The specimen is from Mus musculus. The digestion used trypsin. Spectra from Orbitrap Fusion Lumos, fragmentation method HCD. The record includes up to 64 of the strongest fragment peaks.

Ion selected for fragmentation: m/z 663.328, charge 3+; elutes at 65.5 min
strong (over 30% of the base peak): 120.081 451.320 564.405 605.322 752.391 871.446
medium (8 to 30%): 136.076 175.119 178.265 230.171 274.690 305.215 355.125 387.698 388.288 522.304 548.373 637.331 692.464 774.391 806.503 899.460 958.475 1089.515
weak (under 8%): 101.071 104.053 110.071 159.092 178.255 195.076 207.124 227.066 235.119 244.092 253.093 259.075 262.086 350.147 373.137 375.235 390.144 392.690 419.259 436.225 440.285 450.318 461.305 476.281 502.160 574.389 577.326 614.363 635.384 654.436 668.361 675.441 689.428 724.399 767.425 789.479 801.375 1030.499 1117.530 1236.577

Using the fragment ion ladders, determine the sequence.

The precursor's neutral mass is 1986.962 Da, given m/z 663.328 and charge 3+.

Reading from the C-terminal end, the y series starts at water plus a proton (19.018):
y1 175.119: +156.101 = R
y3 375.235: +200.116 = a gap that may be L/I + S, or T + V (this step gives no order)
y4 522.304: +147.069 = F
y5 637.331: +115.027 = D
y6 774.391: +137.060 = H
y7 871.446: +97.055 = P
y8 958.475: +87.029 = S
y9 1089.515: +131.040 = M
y10 1236.577: +147.062 = F
The last y ion falls 751.39 short of MH+, which corresponds to unidentified residues

The b series is read from the N-terminus and starts from a proton (1.007):
b1 419.259: +418.252 = N with the terminal +304.21
b2 476.281: +57.022 = G
b3 605.322: +129.041 = E
b4 752.391: +147.069 = F
b5 899.460: +147.069 = F
b6 1030.499: +131.039 = M
b7 1117.530: +87.031 = S

Result: [TMTpro]-NGEFFMSPHDF[200.116 Da]R, incomplete where a mass is shown.

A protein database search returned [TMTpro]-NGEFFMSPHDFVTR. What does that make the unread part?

The gap of 200.116 is VT, calculated 200.116.
Its calculated mass is 1986.958 Da, and the precursor gives 1986.962.

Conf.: secure, 99%
Assigned peaks:
immonium F: 120.081
b4: 752.391
b3: 605.322
y7: 871.446
b5: 899.460
y5: 637.331
y4: 522.304
y8: 958.475
intact tag: 305.215
y6^2: 387.698
y9: 1089.515
y6: 774.391
y1: 175.119
y7^2: 436.225
int(PH): 235.119
immonium M: 104.053
immonium H: 110.071
a4: 724.399
b6: 1030.499
b2: 476.281
a3: 577.326
b1: 419.259
y10: 1236.577
int(PH-CO): 207.124
b7: 1117.530
int(HD): 253.093
y3: 375.235
int(PHD): 350.147